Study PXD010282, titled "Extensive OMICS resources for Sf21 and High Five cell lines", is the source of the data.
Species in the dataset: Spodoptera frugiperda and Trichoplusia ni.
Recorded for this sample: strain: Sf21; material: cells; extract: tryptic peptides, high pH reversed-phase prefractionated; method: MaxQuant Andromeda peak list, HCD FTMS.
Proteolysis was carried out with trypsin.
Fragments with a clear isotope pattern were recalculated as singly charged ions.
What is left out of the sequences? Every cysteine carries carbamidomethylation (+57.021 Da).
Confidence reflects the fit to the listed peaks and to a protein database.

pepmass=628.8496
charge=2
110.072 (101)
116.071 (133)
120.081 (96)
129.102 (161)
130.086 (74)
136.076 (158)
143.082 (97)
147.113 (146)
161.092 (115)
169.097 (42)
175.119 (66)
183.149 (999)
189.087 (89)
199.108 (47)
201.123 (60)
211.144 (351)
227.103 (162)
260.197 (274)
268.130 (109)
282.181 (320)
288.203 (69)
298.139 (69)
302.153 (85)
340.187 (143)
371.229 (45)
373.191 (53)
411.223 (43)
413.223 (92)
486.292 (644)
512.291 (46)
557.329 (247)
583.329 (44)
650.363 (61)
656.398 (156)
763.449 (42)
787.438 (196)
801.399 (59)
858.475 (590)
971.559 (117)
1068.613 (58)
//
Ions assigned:
mz,ion
147.113,y1
260.197,y2
486.292,y4
557.329,y5
656.398,y6
787.438,y7
858.475,y8
971.559,y9
1068.613,y10
189.087,b2
129.102,y1-H2O
130.086,y1-NH3
371.229,y3-H2O
268.130,b3-H2O
161.092,a2
169.097,AP internal
183.149,PI-CO internal
199.108,TP internal
211.144,PI internal
227.103,PE internal
282.181,PIA internal
298.139,APE internal
302.153,AMV internal
340.187,PEL internal
373.191,AMVA internal
411.223,APEL internal
413.223,PIAM internal
512.291,PIAMV internal
583.329,PIAMVA internal
Peptide candidates: {"STPIAMVAPELK": "confident, 99%"}
PTMs: none
Formula: C56H97N13O17S
Calculated mass: 1255.6846 Da
Error: +0.0 ppm
Share of listed intensity explained: 85%
Bonds covered: 9 of 11
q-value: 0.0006
Measured neutral mass: 1255.685 Da